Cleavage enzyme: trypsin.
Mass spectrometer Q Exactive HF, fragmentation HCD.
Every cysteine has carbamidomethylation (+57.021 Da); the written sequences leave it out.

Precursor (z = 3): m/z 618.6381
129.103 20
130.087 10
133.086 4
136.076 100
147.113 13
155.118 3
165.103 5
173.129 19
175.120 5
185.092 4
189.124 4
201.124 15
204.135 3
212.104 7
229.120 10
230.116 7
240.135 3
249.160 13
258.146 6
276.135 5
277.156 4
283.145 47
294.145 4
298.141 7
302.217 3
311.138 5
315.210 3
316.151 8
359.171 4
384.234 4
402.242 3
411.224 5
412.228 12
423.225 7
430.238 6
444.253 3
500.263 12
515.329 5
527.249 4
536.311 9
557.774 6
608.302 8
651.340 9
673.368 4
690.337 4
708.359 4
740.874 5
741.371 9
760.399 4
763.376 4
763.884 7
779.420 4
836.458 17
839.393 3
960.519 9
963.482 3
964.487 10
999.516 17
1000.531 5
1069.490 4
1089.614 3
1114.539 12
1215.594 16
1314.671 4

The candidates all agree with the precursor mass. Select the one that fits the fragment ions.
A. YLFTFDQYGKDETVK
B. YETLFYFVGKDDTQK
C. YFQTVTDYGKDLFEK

C fits best. In terms of matched b and y ions, the counts are 2 for A, 1 for B and 15 for C.

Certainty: 99%
Fragment matches: {"147.113": "y1", "423.225": "y3", "536.311": "y4", "651.340": "y5", "779.420": "y6", "836.458": "y7", "999.516": "y8", "500.263": "y8 2+", "1114.539": "y9", "557.774": "y9 2+", "1215.594": "y10", "608.302": "y10 2+", "1314.671": "y11", "708.359": "y12 2+", "311.138": "b2", "129.103": "y1-H2O", "130.087": "y1-NH3", "258.146": "y2-H2O", "763.376": "y13-H2O 2+", "763.884": "y13-NH3 2+", "283.145": "a2", "173.129": "internal TV-CO", "201.124": "internal TV", "212.104": "internal QT-H2O", "229.120": "internal DL", "230.116": "internal QT", "276.135": "internal FQ", "298.141": "internal VTD-H2O", "316.151": "internal VTD", "136.076": "imm. Y"}